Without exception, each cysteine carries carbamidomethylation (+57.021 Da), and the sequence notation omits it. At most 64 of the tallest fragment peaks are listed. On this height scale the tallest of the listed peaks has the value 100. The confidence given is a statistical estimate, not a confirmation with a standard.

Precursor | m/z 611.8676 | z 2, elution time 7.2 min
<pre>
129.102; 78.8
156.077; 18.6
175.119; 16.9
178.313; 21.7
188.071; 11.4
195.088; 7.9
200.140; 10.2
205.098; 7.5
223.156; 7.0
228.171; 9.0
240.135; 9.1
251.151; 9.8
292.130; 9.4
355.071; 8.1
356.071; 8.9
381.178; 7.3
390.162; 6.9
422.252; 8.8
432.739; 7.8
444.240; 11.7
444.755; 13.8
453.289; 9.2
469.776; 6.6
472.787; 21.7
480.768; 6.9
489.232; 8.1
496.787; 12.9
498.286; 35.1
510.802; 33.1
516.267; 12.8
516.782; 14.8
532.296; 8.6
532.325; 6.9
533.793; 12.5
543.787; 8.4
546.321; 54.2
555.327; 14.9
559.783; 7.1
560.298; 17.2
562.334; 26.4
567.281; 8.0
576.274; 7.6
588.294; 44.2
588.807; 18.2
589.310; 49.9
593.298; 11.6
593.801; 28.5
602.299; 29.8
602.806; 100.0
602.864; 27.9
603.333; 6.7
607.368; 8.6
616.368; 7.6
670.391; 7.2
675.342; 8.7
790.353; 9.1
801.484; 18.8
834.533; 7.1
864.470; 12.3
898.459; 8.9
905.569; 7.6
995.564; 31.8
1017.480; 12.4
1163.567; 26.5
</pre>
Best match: VKGHGKKVADAL (confident)
Elemental formula: C54H95N17O15; Theoretical neutral mass: 1221.7194 Da; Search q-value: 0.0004; Protein: Hemoglobin subunit alpha (HBA1, P69905); Location: 56-67; Species: Homo sapiens; Precursor neutral mass: 1221.721 Da; Specificity: one end was not made by the enzyme; Residues the ladder does not order: G5-K6, K7-V8
Interpreted peaks: b2 at 228.171, b4 at 422.252, b9²⁺ at 453.289, y9²⁺ at 469.776, y10²⁺ at 498.286, b10²⁺ at 510.802, b11²⁺ at 546.321, y11²⁺ at 562.334, precursor-H2O²⁺ at 602.864, b6 at 607.368, y6 at 616.368, y8 at 801.484, b8 at 834.533, b9 at 905.569, y10 at 995.564

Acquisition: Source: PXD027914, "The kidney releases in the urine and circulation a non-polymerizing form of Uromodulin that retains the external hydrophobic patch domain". Sample: Homo sapiens. The sample: method: Orbitrap Fusion Lumos, chymotrypsin digest, EThcD. Digestion: chymotrypsin. The method of fragmentation was HCD.